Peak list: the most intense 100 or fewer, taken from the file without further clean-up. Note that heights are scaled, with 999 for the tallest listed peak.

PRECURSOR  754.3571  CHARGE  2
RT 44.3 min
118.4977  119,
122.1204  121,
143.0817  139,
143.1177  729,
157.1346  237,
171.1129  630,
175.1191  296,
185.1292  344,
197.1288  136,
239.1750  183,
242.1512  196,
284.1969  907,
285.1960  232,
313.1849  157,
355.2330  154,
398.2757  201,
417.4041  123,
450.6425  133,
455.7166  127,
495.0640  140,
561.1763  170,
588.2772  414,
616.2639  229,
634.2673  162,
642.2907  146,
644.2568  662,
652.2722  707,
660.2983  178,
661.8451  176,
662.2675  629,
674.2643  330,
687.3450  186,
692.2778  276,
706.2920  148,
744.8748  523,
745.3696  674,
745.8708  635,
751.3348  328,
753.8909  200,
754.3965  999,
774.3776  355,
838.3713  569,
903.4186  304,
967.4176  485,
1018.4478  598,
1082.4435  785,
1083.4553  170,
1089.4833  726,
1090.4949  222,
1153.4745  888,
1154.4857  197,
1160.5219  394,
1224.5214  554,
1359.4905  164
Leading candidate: GILAADESVGTM(ox)GN(deam)R, high
PTMs: oxidation on M12 and deamidation on N14; Monoisotopic mass: 1506.6984 Da; Precursor mass error: +0.8 ppm; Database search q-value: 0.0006; Source protein: Fructose-bisphosphate aldolase B (ALDOB, P05062); Residues: 29-43
Assigned peaks:
284.20  b3
1153.47  y11
1082.44  y10
143.12  a2
1089.48  y11-CH4SO
652.27  y6
171.11  b2
1018.45  y10-CH4SO
838.37  y8
1224.52  y12
967.42  y9
588.28  y6-CH4SO
1160.52  y12-CH4SO
774.38  y8-CH4SO
185.13  internal LA
751.33  y7
903.42  y9-CH4SO
175.12  y1
157.13  internal LA-CO
1090.49  y11-CH4SO isotope
1154.49  y11 isotope
687.35  y7-CH4SO
660.30  y13-H2O^2
1083.46  y10 isotope
634.27  y6-H2O
355.23  b4
143.08  internal AA

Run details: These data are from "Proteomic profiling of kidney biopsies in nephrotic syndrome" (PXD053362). The sample was prepared from Homo sapiens. Recorded for this sample: material: laser-microdissected kidney biopsy tissue (FFPE); clinical group: idiopathic nephrotic syndrome. The protease here was trypsin. Spectra were recorded on Orbitrap Exploris 480 using HCD fragmentation.